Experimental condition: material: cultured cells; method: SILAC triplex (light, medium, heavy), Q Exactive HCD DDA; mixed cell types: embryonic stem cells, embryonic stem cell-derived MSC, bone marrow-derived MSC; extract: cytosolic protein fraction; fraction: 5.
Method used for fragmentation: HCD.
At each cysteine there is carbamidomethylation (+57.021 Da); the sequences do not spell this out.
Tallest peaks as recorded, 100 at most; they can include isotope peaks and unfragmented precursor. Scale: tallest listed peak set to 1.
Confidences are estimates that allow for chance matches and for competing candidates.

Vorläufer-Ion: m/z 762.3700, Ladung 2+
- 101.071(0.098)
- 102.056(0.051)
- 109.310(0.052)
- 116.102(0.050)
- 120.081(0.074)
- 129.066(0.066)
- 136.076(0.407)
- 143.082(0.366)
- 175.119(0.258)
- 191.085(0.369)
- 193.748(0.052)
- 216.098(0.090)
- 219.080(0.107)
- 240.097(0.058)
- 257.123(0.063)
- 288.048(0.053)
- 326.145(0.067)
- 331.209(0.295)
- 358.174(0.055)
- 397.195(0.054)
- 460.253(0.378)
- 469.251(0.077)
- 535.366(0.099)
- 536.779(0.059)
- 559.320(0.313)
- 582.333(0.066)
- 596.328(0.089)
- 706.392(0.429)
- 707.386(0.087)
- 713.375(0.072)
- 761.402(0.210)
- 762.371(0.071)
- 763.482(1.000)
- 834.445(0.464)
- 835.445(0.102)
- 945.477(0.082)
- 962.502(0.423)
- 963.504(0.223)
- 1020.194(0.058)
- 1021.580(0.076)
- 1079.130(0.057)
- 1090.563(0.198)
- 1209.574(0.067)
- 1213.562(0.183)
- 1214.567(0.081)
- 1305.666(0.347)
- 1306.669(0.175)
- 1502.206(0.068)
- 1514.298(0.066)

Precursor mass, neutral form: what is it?
By the relation M = (m/z − 1.00728) × 2, M is 1522.725 Da.

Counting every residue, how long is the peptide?
It has 14 residues.

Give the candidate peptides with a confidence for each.
SMGGTQQQFVEGVR [0.99]

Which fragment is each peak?
Q immonium (101.07); E immonium (102.06); F immonium (120.08); y1 (175.12); a2 (191.09); internal GGT (216.10); b2 (219.08); internal QQ (257.12); y3 (331.21); internal TQQ (358.17); y4 (460.25); y9-18^2+ (536.78); y5 (559.32); y6 (706.39); parent^2+ (762.37); y7 (834.45); y7 isotope (835.45); y8-17 (945.48); y8 (962.50); y8 isotope (963.50); y9 (1090.56); y12 (1305.67); y12 isotope (1306.67)

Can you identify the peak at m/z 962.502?
m/z 962.502 = y8; the last 8 residues (QQFVEGVR), charge 1+.

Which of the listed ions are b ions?
b2.

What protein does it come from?
Catenin beta-1 (CTNNB1, P35222), residues 552 to 565.

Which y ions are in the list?
y1, y3, y4, y5, y6, y7, y8, y9 and y12.